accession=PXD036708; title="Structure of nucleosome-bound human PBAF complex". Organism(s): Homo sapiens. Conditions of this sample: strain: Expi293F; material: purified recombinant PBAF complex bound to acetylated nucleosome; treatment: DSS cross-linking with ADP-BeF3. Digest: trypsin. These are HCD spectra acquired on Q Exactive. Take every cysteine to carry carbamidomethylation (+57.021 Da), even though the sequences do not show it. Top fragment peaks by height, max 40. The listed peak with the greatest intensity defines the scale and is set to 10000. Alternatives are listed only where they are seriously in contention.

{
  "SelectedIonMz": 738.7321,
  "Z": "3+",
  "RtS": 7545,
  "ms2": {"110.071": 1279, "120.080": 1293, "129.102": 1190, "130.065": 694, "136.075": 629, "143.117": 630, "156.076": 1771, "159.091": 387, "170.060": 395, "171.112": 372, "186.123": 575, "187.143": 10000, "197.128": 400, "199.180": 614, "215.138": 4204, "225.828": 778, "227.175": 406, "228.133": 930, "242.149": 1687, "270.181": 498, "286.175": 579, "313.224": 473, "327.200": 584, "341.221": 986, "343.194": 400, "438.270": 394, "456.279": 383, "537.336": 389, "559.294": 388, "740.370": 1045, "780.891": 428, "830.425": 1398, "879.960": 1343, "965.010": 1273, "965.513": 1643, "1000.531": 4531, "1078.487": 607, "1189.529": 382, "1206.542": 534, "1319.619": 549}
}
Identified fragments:
ion	m/z
y1 +H	156.076
y5	559.294
y9	1078.487
y10 +Q	1206.542
y13^2 +QLL	780.891
y14^2 +V	830.425
y15^2 +V	879.960
y17^2 +GL	965.010
y18^2 +A	1000.531
b2 +TL	215.138
b3 +A	286.175
b4 +G	343.194
b5 +L	456.279
y10-NH3	1189.529
b2-H2O	197.128
b5-H2O	438.270
b6-H2O	537.336
a2	187.143
int. GL-CO	143.117
int. GL	171.112
int. GK	186.123
int. LL-CO	199.180
int. LL	227.175
int. VQ	228.133
int. QL	242.149
int. GLV	270.181
int. VVQ	327.200
imm(H)	110.071
imm(F)	120.080
y17^2 isotope	965.513
Best match: TLAGLVVQLLQFQEDAFGKH - high, 99%
Elemental formula: C102H160N26O29
Calculated mass: 2213.1845 Da
Intensity explained: 85%
Bonds covered: 10 of 19
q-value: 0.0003
Protein match: SWI/SNF complex subunit SMARCC1 (SMARCC1, Q92922)
Protein positions: 76-95
Peptide ends: one end was not made by the enzyme
Order taken from the database: T1-L2, Q8-L10, F12-D15, A16-K19